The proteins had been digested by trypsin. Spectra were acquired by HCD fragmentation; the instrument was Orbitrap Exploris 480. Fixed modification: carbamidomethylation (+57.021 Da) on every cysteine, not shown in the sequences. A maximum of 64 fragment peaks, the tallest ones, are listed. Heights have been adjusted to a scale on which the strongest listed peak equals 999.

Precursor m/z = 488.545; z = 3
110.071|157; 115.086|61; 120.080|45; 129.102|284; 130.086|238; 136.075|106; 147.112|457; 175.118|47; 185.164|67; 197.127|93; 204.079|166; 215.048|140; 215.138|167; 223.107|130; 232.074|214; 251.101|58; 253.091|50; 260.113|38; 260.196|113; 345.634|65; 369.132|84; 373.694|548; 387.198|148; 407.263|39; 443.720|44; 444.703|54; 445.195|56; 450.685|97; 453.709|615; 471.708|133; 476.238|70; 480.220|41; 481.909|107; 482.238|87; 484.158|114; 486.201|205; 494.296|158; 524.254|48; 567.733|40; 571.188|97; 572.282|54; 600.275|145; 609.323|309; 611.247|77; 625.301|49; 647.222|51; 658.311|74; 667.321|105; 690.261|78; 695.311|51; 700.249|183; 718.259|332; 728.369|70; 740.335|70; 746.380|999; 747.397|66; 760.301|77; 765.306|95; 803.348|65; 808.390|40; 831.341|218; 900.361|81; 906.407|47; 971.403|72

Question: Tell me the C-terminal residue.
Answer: R = arginine.

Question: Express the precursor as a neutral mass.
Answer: 1462.613 Da, calculated as (m/z − 1.00728) × 3.

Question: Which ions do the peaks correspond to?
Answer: 175.12 is y1+ +R | 387.20 is y3+ +PD | 524.25 is y4+ +H | 625.30 is y5+ +T | 740.34 is y6+ +D | 900.36 is y7+ +C | 450.69 is y7++ | 971.40 is y8+ +A | 486.20 is y8++ | 567.73 is y9++ +Y | 611.25 is y10++ +S | 215.14 is a2+ | 110.07 is imm H | 136.08 is imm Y

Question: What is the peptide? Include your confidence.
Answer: EISYACDTHPDR
ID confidence: very strong, 99%

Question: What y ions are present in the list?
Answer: y1, y3, y4, y5, y6, y7, y8, y9 and y10.

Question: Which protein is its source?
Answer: Complement receptor type 1 (CR1, P17927), residues 1798 to 1809.

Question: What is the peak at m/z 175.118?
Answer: mz=175.118; ion=y1+; description=the last residue (R), charge 1+